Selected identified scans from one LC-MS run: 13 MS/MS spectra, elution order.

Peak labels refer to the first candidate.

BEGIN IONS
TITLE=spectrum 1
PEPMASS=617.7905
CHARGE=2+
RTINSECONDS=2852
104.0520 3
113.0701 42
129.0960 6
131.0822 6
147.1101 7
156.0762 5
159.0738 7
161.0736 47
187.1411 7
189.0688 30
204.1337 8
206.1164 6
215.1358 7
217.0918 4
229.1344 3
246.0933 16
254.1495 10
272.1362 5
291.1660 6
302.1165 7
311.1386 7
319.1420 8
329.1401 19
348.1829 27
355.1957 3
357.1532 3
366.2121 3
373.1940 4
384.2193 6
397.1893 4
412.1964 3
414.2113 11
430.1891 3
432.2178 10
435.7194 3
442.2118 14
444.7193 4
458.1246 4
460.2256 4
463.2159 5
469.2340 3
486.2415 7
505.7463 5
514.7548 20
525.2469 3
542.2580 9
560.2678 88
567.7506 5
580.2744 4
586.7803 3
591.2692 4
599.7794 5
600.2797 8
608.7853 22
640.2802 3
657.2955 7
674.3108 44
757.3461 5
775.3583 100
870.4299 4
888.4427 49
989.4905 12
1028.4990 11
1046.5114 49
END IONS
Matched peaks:
147.1101: y1 +K
204.1337: y2 +G
291.1660: y3 +S
348.1829: y4 +G
463.2159: y5 +D
560.2678: y6 +P
674.3108: y7 +N
775.3583: y8 +T
888.4427: y9 +L
444.7193: y9++
989.4905: y10 +T
1046.5114: y11 +G
189.0688: b2 +GM
246.0933: b3 +G
460.2256: b5 +TL
542.2580: y6-H2O
329.1401: y7-NH3++
757.3461: y8-H2O
870.4299: y9-H2O
435.7194: y9-H2O++
486.2415: y10-H2O++
1028.4990: y11-H2O
514.7548: y11-H2O++
580.2744: y12-H2O++
442.2118: b5-H2O
657.2955: b7-H2O
161.0736: a2
608.7853: precursor-H2O++
104.0520: Imm-M
Hits:
- GMGTLTNPDGSGK (confidence 0.99)
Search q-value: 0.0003 | Protein's organism: Heligmosomoides polygyrus | Order not fixed by the main ion series: G1-M2

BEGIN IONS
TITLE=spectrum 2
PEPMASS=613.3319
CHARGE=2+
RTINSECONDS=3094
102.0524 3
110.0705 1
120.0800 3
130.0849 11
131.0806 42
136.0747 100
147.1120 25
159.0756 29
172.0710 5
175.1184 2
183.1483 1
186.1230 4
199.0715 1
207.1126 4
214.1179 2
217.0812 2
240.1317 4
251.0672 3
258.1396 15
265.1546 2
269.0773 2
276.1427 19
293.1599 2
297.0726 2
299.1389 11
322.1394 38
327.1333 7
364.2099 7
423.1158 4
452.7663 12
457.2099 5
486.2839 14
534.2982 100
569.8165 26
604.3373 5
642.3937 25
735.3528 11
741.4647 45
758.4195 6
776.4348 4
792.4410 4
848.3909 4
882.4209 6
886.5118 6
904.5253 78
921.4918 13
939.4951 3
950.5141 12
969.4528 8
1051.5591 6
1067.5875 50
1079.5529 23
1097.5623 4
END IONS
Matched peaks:
147.1120: y1 +K
642.3937: y5
741.4647: y6 +V
904.5253: y7 +Y
452.7663: y7++
1067.5875: y8 +Y
534.2982: y8++
569.8165: y9++ +A
159.0756: b2 +SA
322.1394: b3 +Y
950.5141: b8
1079.5529: b9 +E
130.0849: y1-NH3
886.5118: y7-H2O
131.0806: a2
1051.5591: a9
299.1389: internal YY-CO
327.1333: internal YY
136.0747: Imm-Y
Hits:
- SAYYVRPIEK (confidence 0.99)
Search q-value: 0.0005 | Protein's organism: Heligmosomoides polygyrus | Order not fixed by the main ion series: R6-I8

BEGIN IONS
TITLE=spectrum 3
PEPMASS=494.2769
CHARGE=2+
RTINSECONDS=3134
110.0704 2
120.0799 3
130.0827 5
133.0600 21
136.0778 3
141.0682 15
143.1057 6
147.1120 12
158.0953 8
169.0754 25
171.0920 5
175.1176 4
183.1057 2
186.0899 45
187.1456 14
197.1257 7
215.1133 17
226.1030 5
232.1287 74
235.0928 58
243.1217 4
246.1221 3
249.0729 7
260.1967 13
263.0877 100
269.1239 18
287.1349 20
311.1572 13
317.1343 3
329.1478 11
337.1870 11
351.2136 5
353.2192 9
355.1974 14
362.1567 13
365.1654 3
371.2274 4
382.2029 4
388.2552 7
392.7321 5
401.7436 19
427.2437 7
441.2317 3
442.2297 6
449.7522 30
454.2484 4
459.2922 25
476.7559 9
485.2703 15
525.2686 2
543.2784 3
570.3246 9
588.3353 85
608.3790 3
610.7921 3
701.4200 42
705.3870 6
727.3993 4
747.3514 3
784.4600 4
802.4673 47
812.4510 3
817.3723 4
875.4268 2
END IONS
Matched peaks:
147.1120: y1 +K
260.1967: y2 +L
388.2552: y3 +Q
459.2922: y4 +A
588.3353: y5 +E
701.4200: y6 +I
351.2136: y6++
802.4673: y7 +T
186.0899: b2 +AN
287.1349: b3 +T
371.2274: y3-NH3
570.3246: y5-H2O
784.4600: y7-H2O
392.7321: y7-H2O++
449.7522: y8-H2O++
269.1239: b3-H2O
485.2703: precursor-H2O++
329.1478: internal EAQ
442.2297: internal IEAQ
Hits:
- ANTIEAQLK (confidence 0.99)
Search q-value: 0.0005 | Order not fixed by the main ion series: A1-N2

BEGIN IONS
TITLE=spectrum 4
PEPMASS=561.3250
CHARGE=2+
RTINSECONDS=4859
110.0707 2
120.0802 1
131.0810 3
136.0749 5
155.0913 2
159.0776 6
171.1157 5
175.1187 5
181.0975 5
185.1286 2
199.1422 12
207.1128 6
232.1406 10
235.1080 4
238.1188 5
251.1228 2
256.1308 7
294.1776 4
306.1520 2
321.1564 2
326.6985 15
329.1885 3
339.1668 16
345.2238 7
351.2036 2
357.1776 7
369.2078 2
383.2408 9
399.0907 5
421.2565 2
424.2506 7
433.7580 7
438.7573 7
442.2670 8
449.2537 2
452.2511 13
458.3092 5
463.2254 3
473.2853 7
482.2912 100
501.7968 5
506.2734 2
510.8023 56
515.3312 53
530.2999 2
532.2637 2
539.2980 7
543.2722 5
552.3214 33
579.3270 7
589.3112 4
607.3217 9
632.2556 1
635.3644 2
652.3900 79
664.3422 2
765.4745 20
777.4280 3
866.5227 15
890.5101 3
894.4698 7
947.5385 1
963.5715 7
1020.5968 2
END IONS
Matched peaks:
175.1187: y1 +R
232.1406: y2 +G
345.2238: y3 +I
458.3092: y4 +L
515.3312: y5 +G
652.3900: y6 +H
326.6985: y6++
765.4745: y7 +L
383.2408: y7++
866.5227: y8 +T
963.5715: y9 +P
482.2912: y9++
1020.5968: y10 +G
510.8023: y10++
159.0776: b2 +TG
256.1308: b3 +P
357.1776: b4 +T
607.3217: b6 +LH
664.3422: b7 +G
777.4280: b8 +L
890.5101: b9 +I
947.5385: b10 +G
635.3644: y6-NH3
473.2853: y9-H2O++
501.7968: y10-H2O++
238.1188: b3-H2O
339.1668: b4-H2O
452.2511: b5-H2O
589.3112: b6-H2O
131.0810: a2
579.3270: a6
552.3214: precursor-H2O++
421.2565: internal LHGL
449.2537: internal PTLH
506.2734: internal PTLHG
110.0707: Imm-H
Hits:
- TGPTLHGLIGR (confidence 0.99)
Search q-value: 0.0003 | Protein's organism: Heligmosomoides polygyrus | Order not fixed by the main ion series: none

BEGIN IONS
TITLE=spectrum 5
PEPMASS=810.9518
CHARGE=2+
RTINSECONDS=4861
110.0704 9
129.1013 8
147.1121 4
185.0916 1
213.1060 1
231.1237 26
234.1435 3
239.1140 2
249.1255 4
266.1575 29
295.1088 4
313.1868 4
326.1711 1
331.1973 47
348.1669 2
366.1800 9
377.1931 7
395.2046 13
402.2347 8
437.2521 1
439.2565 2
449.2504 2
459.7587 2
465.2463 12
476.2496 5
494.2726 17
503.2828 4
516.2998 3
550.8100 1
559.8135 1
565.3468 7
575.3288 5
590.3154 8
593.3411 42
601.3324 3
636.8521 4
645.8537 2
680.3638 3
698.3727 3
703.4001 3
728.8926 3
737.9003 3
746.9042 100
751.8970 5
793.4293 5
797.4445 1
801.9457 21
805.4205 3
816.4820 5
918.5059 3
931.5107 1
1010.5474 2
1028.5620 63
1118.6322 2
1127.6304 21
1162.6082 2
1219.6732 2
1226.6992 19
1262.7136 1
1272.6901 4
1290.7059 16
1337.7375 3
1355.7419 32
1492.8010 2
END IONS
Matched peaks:
147.1121: y1 +K
234.1435: y2 +S
331.1973: y3 +P
402.2347: y4 +A
503.2828: y5 +T
590.3154: y6 +S
703.4001: y7 +L
816.4820: y8 +I
931.5107: y9 +D
1028.5620: y10 +P
1127.6304: y11 +V
1226.6992: y12 +V
1355.7419: y13 +E
1492.8010: y14 +H
746.9042: y14++
395.2046: b3 +KHE
494.2726: b4 +V
593.3411: b5 +V
805.4205: b7 +PD
918.5059: b8 +I
459.7587: b8++
516.2998: b9++ +L
559.8135: b10++ +S
1219.6732: b11 +T
1290.7059: b12 +A
645.8537: b12++
737.9003: b14++ +PS
129.1013: y1-H2O
313.1868: y3-H2O
1010.5474: y10-H2O
1337.7375: y13-H2O
377.1931: b3-H2O
575.3288: b5-H2O
550.8100: b10-H2O++
601.3324: b11-H2O++
1272.6901: b12-H2O
636.8521: b12-H2O++
728.8926: b14-H2O++
565.3468: a5
1262.7136: a12
801.9457: precursor-H2O++
185.0916: internal PS
326.1711: internal PDI
348.1669: internal HEV-H2O
366.1800: internal HEV
439.2565: internal PDIL
465.2463: internal HEVV
110.0704: Imm-H
Hits:
- KHEVVPDILSTAPSK (confidence 0.99)
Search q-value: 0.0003 | Order not fixed by the main ion series: none

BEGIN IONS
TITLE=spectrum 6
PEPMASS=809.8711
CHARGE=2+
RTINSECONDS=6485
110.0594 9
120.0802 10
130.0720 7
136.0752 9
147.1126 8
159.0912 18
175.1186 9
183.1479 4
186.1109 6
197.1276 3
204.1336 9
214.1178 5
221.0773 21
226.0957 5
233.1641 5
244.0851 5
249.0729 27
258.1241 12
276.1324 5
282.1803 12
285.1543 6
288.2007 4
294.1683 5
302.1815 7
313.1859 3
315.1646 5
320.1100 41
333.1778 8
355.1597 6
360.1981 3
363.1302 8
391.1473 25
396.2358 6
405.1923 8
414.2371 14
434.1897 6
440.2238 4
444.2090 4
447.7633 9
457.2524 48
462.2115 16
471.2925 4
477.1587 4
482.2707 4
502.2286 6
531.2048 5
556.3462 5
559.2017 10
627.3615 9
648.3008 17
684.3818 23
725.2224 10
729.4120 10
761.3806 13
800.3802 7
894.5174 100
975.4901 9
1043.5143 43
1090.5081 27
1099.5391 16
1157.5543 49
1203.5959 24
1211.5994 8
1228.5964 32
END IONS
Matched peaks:
175.1186: y1 +R
360.1981: y3 +GQ
457.2524: y4 +P
627.3615: y6 +GL
684.3818: y7 +G
894.5174: y9 +PL
447.7633: y9++
1043.5143: y10 +C[+45.9877]
1157.5543: y11 +N
1228.5964: y12 +A
249.0729: b2 +C[+45.9877]V
320.1100: b3 +A
391.1473: b4 +A
725.2224: b7 +ANC[+45.9877]
440.2238: y4-NH3
559.2017: b6-NH3
221.0773: a2
214.1178: internal AAA
313.1859: internal VAAA
Hits:
- C[+45.9877]VAAANC[+45.9877]PLGGLPGQR (confidence 0.99)
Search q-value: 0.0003 | Order not fixed by the main ion series: C1-V2, P8-L9, G11-L12, G14-Q15

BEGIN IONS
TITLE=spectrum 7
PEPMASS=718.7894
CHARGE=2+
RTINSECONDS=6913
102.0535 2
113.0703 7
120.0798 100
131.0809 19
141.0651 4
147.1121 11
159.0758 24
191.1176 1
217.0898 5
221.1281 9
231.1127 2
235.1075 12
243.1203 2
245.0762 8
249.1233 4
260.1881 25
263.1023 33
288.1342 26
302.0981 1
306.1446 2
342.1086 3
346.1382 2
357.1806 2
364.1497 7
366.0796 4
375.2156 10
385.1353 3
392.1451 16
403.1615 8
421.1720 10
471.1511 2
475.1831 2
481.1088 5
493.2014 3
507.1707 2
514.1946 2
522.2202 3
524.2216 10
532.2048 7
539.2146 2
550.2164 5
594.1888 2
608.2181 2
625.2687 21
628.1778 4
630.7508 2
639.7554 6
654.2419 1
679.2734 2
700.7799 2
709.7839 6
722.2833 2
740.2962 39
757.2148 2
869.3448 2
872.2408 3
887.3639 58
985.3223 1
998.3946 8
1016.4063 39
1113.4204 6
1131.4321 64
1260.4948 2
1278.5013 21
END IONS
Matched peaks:
147.1121: y1 +K
524.2216: y4 +C[+45.9877]DL
625.2687: y5 +T
740.2962: y6 +D
887.3639: y7 +F
1016.4063: y8 +E
1131.4321: y9 +D
1278.5013: y10 +F
639.7554: y10++
159.0758: b2 +GT
306.1446: b3 +F
421.1720: b4 +D
550.2164: b5 +E
722.2833: y6-H2O
998.3946: y8-H2O
1113.4204: y9-H2O
1260.4948: y10-H2O
630.7508: y10-H2O++
141.0651: b2-H2O
288.1342: b3-H2O
403.1615: b4-H2O
532.2048: b5-H2O
679.2734: b6-H2O
131.0809: a2
522.2202: a5
709.7839: precursor-H2O++
221.1281: internal TF-CO
231.1127: internal TF-H2O
235.1075: internal FD-CO
245.0762: internal DE
249.1233: internal TF
263.1023: internal FD
346.1382: internal TFD-H2O
364.1497: internal TFD
366.0796: internal DTC[+45.9877]
392.1451: internal FDE
481.1088: internal DTC[+45.9877]D
507.1707: internal DEFD
539.2146: internal FDEF
102.0535: Imm-E
120.0798: Imm-F
Hits:
- GTFDEFDTC[+45.9877]DLK (confidence 0.99)
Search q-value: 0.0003 | Protein's organism: Heligmosomoides polygyrus | Order not fixed by the main ion series: G1-T2, C9-L11

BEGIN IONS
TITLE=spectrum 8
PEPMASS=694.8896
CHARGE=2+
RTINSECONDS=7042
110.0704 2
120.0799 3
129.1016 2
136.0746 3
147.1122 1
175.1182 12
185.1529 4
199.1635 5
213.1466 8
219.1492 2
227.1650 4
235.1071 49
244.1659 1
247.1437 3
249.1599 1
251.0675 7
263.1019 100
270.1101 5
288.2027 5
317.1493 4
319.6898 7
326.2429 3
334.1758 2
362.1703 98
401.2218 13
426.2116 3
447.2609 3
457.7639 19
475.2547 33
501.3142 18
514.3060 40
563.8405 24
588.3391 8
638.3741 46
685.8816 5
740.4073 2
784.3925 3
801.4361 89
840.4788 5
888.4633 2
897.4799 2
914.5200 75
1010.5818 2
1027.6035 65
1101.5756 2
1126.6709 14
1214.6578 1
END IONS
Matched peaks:
175.1182: y1 +R
288.2027: y2 +L
501.3142: y4 +NV
638.3741: y5 +H
319.6898: y5++
801.4361: y6 +Y
401.2218: y6++
914.5200: y7 +L
457.7639: y7++
1027.6035: y8 +L
514.3060: y8++
1126.6709: y9 +V
563.8405: y9++
263.1019: b2 +DF
362.1703: b3 +V
475.2547: b4 +L
588.3391: b5 +L
888.4633: b7 +YH
1101.5756: b9 +NV
1214.6578: b10 +L
1010.5818: y8-NH3
235.1071: a2
334.1758: a3
447.2609: a4
685.8816: precursor-H2O++
219.1492: internal FV-CO
247.1437: internal FV
326.2429: internal VLL
110.0704: Imm-H
120.0799: Imm-F
136.0746: Imm-Y
Hits:
- DFVLLYHNVLR (confidence 0.99)
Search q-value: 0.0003 | Protein's organism: Heligmosomoides polygyrus | Order not fixed by the main ion series: D1-F2, N8-V9

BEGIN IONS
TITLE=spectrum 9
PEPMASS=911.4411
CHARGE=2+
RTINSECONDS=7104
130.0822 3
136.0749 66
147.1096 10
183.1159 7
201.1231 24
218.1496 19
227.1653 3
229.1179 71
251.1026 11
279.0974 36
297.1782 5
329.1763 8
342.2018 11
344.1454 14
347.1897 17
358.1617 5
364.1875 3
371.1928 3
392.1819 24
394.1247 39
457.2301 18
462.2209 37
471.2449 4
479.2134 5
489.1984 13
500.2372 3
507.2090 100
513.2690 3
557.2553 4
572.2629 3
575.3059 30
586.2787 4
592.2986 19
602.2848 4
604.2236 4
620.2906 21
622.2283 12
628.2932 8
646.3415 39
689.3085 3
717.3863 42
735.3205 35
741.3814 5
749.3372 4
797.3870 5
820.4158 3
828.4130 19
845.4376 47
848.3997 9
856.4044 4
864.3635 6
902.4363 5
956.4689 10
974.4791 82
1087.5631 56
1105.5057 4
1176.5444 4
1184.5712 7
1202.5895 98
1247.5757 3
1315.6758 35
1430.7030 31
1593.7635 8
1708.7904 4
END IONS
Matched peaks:
218.1496: y2 +AK
347.1897: y3 +E
462.2209: y4 +D
575.3059: y5 +L
646.3415: y6 +A
845.4376: y8 +QA
974.4791: y9 +E
1087.5631: y10 +L
1202.5895: y11 +D
1315.6758: y12 +L
1430.7030: y13 +D
1593.7635: y14 +Y
797.3870: y14++
1708.7904: y15 +D
229.1179: b2 +LD
392.1819: b3 +Y
507.2090: b4 +D
620.2906: b5 +L
735.3205: b6 +D
848.3997: b7 +L
1105.5057: b9 +EQ
1176.5444: b10 +A
1247.5757: b11 +A
828.4130: y8-NH3
956.4689: y9-H2O
1184.5712: y11-H2O
489.1984: b4-H2O
602.2848: b5-H2O
201.1231: a2
364.1875: a3
479.2134: a4
592.2986: a5
902.4363: precursor-H2O++
251.1026: internal DY-CO
279.0974: internal DY
342.2018: internal LDL
344.1454: internal DLD
358.1617: internal DLE
371.1928: internal LEQ
394.1247: internal DYD
457.2301: internal DLDL
471.2449: internal LDLE
136.0749: Imm-Y
Hits:
- LDYDLDLEQAALDEAK (confidence 0.99)
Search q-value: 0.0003 | Order not fixed by the main ion series: A15-K16

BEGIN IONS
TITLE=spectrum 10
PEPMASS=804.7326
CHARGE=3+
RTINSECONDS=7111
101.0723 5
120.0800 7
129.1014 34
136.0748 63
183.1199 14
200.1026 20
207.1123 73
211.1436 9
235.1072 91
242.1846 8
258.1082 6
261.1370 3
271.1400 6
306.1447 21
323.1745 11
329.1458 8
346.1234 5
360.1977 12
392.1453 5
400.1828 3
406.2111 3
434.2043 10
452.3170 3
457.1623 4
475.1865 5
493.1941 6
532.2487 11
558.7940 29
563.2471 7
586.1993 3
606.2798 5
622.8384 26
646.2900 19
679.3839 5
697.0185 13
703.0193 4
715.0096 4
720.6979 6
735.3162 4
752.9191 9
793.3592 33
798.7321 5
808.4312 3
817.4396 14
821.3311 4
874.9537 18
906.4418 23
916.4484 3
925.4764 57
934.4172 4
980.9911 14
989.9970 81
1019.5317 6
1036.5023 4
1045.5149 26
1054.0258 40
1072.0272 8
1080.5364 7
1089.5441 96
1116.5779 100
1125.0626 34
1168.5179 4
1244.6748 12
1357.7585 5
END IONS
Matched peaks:
360.1977: y3 +NAR
532.2487: y5 +GD
646.2900: y6 +N
793.3592: y7 +F
906.4418: y8 +I
1019.5317: y9 +I
1116.5779: y10 +P
558.7940: y10++
1244.6748: y11 +K
622.8384: y11++
1357.7585: y12 +L
679.3839: y12++
752.9191: y13++ +F
817.4396: y14++ +E
874.9537: y15++ +D
925.4764: y16++ +T
989.9970: y17++ +E
1054.0258: y18++ +Q
703.0193: y18+++
1089.5441: y19++ +A
1125.0626: y20++ +A
235.1072: b2 +YA
306.1447: b3 +A
434.2043: b4 +Q
563.2471: b5 +E
1168.5179: b10
808.4312: y14-H2O++
980.9911: y17-H2O++
1045.5149: y18-NH3++
1080.5364: y19-H2O++
207.1123: a2
406.2111: a4
798.7321: precursor-H2O+++
200.1026: internal AQ
211.1436: internal PI
242.1846: internal LK
258.1082: internal QE
271.1400: internal AAQ
329.1458: internal AQE
346.1234: internal ETD
392.1453: internal DEF
400.1828: internal AAQE
493.1941: internal TDEF
101.0723: Imm-Q
120.0800: Imm-F
136.0748: Imm-Y
Hits:
- YAAQETDEFLKPIIFNGDNAR (confidence 0.99)
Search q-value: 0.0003 | Protein's organism: Heligmosomoides polygyrus | Order not fixed by the main ion series: G17-D18, N19-R21

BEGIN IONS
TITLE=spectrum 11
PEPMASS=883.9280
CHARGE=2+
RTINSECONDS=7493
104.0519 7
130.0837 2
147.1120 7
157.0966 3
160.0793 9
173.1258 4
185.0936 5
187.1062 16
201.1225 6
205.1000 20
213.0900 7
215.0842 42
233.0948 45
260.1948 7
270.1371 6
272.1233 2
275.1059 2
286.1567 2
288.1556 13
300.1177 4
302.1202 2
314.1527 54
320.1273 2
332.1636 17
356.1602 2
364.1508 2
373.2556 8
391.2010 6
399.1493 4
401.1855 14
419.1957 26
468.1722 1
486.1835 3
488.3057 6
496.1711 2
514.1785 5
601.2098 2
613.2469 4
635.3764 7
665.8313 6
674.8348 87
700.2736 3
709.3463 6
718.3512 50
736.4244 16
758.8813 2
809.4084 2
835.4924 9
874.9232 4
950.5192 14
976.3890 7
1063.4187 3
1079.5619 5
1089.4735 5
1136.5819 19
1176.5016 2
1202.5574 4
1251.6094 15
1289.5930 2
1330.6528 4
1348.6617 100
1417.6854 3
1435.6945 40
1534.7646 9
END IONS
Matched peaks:
147.1120: y1 +K
260.1948: y2 +L
488.3057: y4 +DL
635.3764: y5 +F
736.4244: y6 +T
835.4924: y7 +V
950.5192: y8 +D
1079.5619: y9 +E
1136.5819: y10 +G
1251.6094: y11 +D
1348.6617: y12 +P
674.8348: y12++
1435.6945: y13 +S
718.3512: y13++
1534.7646: y14 +V
233.0948: b2 +MT
332.1636: b3 +V
419.1957: b4 +S
130.0837: y1-NH3
1330.6528: y12-H2O
665.8313: y12-H2O++
1417.6854: y13-H2O
709.3463: y13-H2O++
758.8813: y14-H2O++
809.4084: y15-H2O++
215.0842: b2-H2O
314.1527: b3-H2O
401.1855: b4-H2O
205.1000: a2
391.2010: a4
874.9232: precursor-H2O++
157.0966: internal SP-CO
185.0936: internal SP
187.1062: internal VS
201.1225: internal TV
288.1556: internal TVS
300.1177: internal SPD
364.1508: internal TFD
399.1493: internal PDGE
514.1785: internal PDGED
613.2469: internal PDGEDV
104.0519: Imm-M
Hits:
- MTVSPDGEDVTFDLLK (confidence 0.99)
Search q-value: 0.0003 | Protein's organism: Heligmosomoides polygyrus | Order not fixed by the main ion series: M1-T2, D13-L14

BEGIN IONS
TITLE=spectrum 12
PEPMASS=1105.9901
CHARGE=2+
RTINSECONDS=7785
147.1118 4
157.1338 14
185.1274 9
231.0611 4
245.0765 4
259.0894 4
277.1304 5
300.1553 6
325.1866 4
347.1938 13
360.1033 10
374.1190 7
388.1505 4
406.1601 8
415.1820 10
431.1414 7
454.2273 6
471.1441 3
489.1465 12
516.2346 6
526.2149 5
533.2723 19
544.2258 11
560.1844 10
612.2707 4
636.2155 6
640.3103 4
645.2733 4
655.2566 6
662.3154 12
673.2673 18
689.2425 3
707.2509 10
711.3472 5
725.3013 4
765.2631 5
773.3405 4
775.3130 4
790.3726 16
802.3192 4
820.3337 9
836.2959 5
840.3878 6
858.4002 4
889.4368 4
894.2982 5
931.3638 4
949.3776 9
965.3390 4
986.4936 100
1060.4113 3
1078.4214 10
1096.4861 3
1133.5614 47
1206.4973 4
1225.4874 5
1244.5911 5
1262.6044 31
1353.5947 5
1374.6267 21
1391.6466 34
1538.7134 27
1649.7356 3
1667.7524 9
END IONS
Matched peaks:
147.1118: y1 +K
347.1938: y3 +AE
533.2723: y4 +W
662.3154: y5 +E
790.3726: y6 +Q
889.4368: y7 +V
986.4936: y8 +P
1133.5614: y9 +F
1262.6044: y10 +E
1391.6466: y11 +E
1538.7134: y12 +F
1667.7524: y13 +E
185.1274: b2 +AI
300.1553: b3 +D
415.1820: b4 +D
544.2258: b5 +E
673.2673: b6 +E
820.3337: b7 +F
949.3776: b8 +E
1078.4214: b9 +E
1225.4874: b10 +F
773.3405: y6-NH3
1244.5911: y10-H2O
1374.6267: y11-NH3
1649.7356: y13-H2O
526.2149: b5-H2O
655.2566: b6-H2O
802.3192: b7-H2O
931.3638: b8-H2O
1060.4113: b9-H2O
157.1338: a2
645.2733: a6
231.0611: internal DD
245.0765: internal DE
325.1866: internal PVQ
360.1033: internal DDE
374.1190: internal DEE
388.1505: internal EEF-H2O
406.1601: internal EEF
454.2273: internal PVQE
489.1465: internal DDEE
640.3103: internal PVQEW
711.3472: internal PVQEWA
Hits:
- AIDDEEFEEFPVQEWAEK (confidence 0.99)
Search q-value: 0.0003 | Protein's organism: Heligmosomoides polygyrus | Order not fixed by the main ion series: A1-I2, A16-E17

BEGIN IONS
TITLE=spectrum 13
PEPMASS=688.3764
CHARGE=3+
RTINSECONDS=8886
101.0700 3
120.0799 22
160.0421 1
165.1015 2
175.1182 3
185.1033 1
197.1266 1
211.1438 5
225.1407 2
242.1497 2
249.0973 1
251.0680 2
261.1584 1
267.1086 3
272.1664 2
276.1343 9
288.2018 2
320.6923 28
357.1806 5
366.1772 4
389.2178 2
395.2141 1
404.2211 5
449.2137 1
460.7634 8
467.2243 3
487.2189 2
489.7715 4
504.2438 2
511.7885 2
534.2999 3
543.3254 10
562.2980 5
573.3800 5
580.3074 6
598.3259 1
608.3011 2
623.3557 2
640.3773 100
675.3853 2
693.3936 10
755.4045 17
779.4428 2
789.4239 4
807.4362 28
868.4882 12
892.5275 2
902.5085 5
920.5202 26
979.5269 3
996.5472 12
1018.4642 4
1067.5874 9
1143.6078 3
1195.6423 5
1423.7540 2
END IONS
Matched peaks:
175.1182: y1 +R
288.2018: y2 +L
543.3254: y5 +PSA
272.1664: y5++
640.3773: y6 +P
320.6923: y6++
755.4045: y7 +D
868.4882: y8 +L
996.5472: y9 +Q
1143.6078: y10 +F
267.1086: b2 +EH
366.1772: b3 +V
467.2243: b4 +T
580.3074: b5 +L
693.3936: b6 +L
807.4362: b7 +N
404.2211: b7++
920.5202: b8 +L
460.7634: b8++
1067.5874: b9 +F
534.2999: b9++
1195.6423: b10 +Q
598.3259: b10++
1423.7540: b12 +LD
623.3557: y6-NH3
979.5269: y9-NH3
489.7715: y9-H2O++
249.0973: b2-H2O
449.2137: b4-H2O
562.2980: b5-H2O
675.3853: b6-H2O
789.4239: b7-H2O
395.2141: b7-H2O++
902.5085: b8-H2O
779.4428: a7
892.5275: a8
242.1497: internal QL
261.1584: internal LF
276.1343: internal FQ
389.2178: internal LFQ
504.2438: internal FQLD
101.0700: Imm-Q
120.0799: Imm-F
Hits:
- EHVTLLNLFQLDPPSALR (confidence 0.90)
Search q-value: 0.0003 | Protein's organism: Heligmosomoides polygyrus | Order not fixed by the main ion series: E1-H2, P14-A16

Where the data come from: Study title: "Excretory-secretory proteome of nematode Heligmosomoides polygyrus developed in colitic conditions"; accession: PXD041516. This one is from Heligmosomoides polygyrus bakeri. Recorded for this sample: material: excretory-secretory products; time: L4 stage (6 days post infection). Protein digestion was performed with trypsin. Acquisition instrument: LTQ Orbitrap Elite.